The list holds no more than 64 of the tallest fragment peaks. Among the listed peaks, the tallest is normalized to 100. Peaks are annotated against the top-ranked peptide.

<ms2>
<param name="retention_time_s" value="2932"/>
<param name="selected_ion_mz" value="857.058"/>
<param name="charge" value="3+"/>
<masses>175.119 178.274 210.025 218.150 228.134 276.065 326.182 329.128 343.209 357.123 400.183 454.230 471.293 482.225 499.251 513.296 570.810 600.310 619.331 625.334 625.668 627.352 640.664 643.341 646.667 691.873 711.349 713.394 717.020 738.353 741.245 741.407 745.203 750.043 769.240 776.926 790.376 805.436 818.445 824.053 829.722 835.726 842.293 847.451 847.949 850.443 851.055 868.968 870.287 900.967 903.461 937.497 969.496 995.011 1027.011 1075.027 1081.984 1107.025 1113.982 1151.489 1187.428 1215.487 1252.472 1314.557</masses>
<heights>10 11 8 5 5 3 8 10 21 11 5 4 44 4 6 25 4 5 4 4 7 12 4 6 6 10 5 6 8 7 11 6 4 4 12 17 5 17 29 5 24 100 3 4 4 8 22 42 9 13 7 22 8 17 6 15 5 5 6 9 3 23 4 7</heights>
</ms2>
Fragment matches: 835.73 [p-CH4SO+++]; 868.97 [y16-CH4SO++]; 818.45 [y15-CH4SO++]; 513.30 [y9++]; 937.50 [y17-CH4SO++]; 851.06 [p-H2O+++]; 343.21 [y3+]; 776.93 [y14++]; 995.01 [y18-CH4SO++]; 1075.03 [y19-CH4SO++]; 900.97 [y16++]; 627.35 [y11++]; 769.24 [b6+]; 357.12 [b3+]; 741.25 [a6+]; 329.13 [a3+]; 691.87 [y12++]; 175.12 [y1+]; 870.29 [b7+]; 850.44 [y15++]; 969.50 [y17++]; 326.18 [y3-NH3+]; 738.35 [y19+++]; 713.39 [y6+]; 741.41 [y13++]; 1027.01 [y18++]; 1113.98 [b19++]; 1107.03 [y19++]; 600.31 [y5+]; 570.81 [y10++]; 1252.47 [b11-CH4SO+]; 842.29 [a7+]; 1187.43 [b10+]
Peptide: C[+57.0215]N[-17.0265]VC[+57.0215]DHTM[+15.9949]AVEIDRGVIQEPAR
Confidence: moderate
Other candidates: nothing close
Measured neutral mass: 2568.152 Da

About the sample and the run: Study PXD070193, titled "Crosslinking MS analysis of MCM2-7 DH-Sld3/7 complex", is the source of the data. The biological source of the sample is Saccharomyces cerevisiae. Sample conditions: run type: fraction series; material: purified MCM2-7 double hexamer-Sld3/Sld7 protein complex; treatment: BS3 crosslinking; dose: 5 mM BS3; extract: tryptic peptides, size exclusion enriched crosslinked peptides; fraction: SEC fraction 9. Proteins were cut into peptides with trypsin. What were the spectra measured on? Orbitrap Fusion Lumos.